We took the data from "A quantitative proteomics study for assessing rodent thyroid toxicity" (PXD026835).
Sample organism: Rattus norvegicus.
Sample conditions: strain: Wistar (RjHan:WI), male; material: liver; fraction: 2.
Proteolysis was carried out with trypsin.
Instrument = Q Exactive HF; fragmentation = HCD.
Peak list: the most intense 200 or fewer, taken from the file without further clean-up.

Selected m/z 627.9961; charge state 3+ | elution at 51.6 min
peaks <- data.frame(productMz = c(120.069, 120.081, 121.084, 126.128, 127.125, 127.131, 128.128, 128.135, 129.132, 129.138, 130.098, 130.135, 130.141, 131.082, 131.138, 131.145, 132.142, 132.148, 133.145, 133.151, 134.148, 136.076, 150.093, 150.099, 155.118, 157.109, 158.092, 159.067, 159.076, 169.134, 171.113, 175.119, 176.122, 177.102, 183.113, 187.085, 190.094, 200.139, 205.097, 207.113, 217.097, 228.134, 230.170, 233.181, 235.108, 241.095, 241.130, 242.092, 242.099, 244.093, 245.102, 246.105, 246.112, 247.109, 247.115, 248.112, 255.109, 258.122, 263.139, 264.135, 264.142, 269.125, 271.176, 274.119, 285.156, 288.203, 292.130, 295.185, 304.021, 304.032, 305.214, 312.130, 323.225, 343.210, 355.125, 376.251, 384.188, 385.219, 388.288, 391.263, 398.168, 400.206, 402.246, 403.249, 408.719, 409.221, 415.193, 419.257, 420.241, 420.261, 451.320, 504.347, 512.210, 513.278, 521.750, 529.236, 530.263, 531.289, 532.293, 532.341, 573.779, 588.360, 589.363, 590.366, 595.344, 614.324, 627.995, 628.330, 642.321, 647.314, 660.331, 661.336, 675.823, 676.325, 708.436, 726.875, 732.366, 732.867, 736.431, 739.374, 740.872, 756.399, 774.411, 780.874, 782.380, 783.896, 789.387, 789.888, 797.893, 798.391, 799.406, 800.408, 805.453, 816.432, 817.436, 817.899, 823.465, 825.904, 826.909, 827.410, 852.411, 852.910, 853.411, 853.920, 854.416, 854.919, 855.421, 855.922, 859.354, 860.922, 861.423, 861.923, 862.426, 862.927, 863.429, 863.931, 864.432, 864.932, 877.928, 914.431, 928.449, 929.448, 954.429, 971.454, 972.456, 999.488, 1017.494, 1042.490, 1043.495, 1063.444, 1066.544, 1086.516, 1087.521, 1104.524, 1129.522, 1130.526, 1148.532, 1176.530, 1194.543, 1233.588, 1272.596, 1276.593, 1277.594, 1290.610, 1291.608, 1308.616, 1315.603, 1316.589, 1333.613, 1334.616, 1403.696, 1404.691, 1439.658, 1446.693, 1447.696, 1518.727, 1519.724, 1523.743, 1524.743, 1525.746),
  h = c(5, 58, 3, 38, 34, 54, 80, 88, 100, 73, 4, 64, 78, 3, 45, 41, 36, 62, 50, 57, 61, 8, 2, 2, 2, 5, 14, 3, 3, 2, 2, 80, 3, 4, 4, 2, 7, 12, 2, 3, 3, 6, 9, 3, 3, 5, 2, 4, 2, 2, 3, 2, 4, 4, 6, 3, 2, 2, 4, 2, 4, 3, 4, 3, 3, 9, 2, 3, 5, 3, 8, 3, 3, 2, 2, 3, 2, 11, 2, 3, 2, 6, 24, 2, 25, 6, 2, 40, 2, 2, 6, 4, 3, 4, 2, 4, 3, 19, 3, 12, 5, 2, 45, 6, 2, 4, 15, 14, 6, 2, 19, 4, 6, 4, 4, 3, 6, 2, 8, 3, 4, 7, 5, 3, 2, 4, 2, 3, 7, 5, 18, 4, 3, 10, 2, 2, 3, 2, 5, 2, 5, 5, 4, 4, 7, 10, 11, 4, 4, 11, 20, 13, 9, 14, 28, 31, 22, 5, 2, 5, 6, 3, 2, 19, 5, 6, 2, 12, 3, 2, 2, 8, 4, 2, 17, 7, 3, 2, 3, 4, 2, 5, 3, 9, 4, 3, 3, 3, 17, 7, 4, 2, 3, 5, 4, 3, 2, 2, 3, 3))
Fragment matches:
m/z 120.081: F immonium
m/z 121.084: F immonium 13C
m/z 126.128: reporter
m/z 127.125: reporter
m/z 127.131: reporter
m/z 128.128: reporter
m/z 128.135: reporter
m/z 129.132: reporter
m/z 129.138: reporter
m/z 130.135: reporter
m/z 130.141: reporter
m/z 131.082: int SA-CO
m/z 131.138: reporter
m/z 131.145: reporter
m/z 132.142: reporter
m/z 132.148: reporter
m/z 133.145: reporter
m/z 133.151: reporter
m/z 134.148: reporter
m/z 157.109: y1-H2O+
m/z 158.092: y1-NH3+
m/z 159.076: int SA
m/z 171.113: int LG
m/z 175.119: y1+
m/z 176.122: y1+ 13C
m/z 177.102: int GF-CO
m/z 200.139: int NI-CO
m/z 205.097: int GF
m/z 207.113: int FS-CO
m/z 217.097: int FS-H2O
m/z 228.134: int NI
m/z 235.108: int FS
m/z 244.093: int EN
m/z 271.176: y2-NH3+
m/z 274.119: int GFS-H2O
m/z 288.203: y2+
m/z 292.130: int GFS
m/z 305.214: cleaved tag
m/z 385.219: y3-NH3+
m/z 391.263: a1+
m/z 400.206: y6-NH3++
m/z 402.246: y3+
m/z 403.249: y3+ 13C
m/z 408.719: y6++
m/z 409.221: y6++ 13C
m/z 415.193: int REE
m/z 419.257: b1+
m/z 420.261: b1+ 13C
m/z 504.347: a2+
m/z 513.278: y4-H2O+
m/z 521.750: y9-NH3++
m/z 529.236: int REEN
m/z 530.263: y9++
m/z 531.289: y4+
m/z 532.293: y4+ 13C
m/z 532.341: b2+
m/z 573.779: y10++
m/z 589.363: b3+
m/z 590.366: b3+ 13C
m/z 627.995: p+++
m/z 628.330: p+++ 13C
m/z 642.321: y5-H2O+
m/z 647.314: y11++
m/z 660.331: y5+
m/z 661.336: y5+ 13C
m/z 675.823: y12++
m/z 676.325: y12++ 13C
m/z 708.436: a4+
m/z 732.366: y13++
m/z 732.867: y13++ 13C
m/z 736.431: b4+
m/z 740.872: b11++
m/z 797.893: b12++
m/z 798.391: b12++ 13C
m/z 799.406: y6-NH3+
m/z 800.408: y6-NH3+ 13C
m/z 805.453: b5-H2O+
m/z 816.432: y6+
m/z 817.436: y6+ 13C
m/z 823.465: b5+
m/z 914.431: y7-NH3+
m/z 971.454: y8-NH3+
m/z 972.456: y8-NH3+ 13C
m/z 1042.490: y9-NH3+
m/z 1043.495: y9-NH3+ 13C
m/z 1066.544: b8+
m/z 1129.522: y10-NH3+
m/z 1130.526: y10-NH3+ 13C
m/z 1276.593: y11-NH3+
m/z 1277.594: y11-NH3+ 13C
m/z 1333.613: y12-NH3+
m/z 1334.616: y12-NH3+ 13C
m/z 1446.693: y13-NH3+
m/z 1447.696: y13-NH3+ 13C
Top candidate: (tmtpro)-NLGFSAGDREENIR
Confidence: confident, 99%
Modifications: a TMTpro tag on the N-terminus | Chemical formula: C73[13C]7H129N23[15N]2O27 | Precursor error: -0.0 ppm | Bond coverage: 11 of 13 | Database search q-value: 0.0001 | Protein: 3'-phosphoadenosine 5'-phosphosulfate synthase 2 (Papss2, F7FL77) | Location: 87-100 | Protein's organism: Rattus norvegicus | Neutral mass: 1880.966 Da | Residues whose order the peaks leave open: A6-D8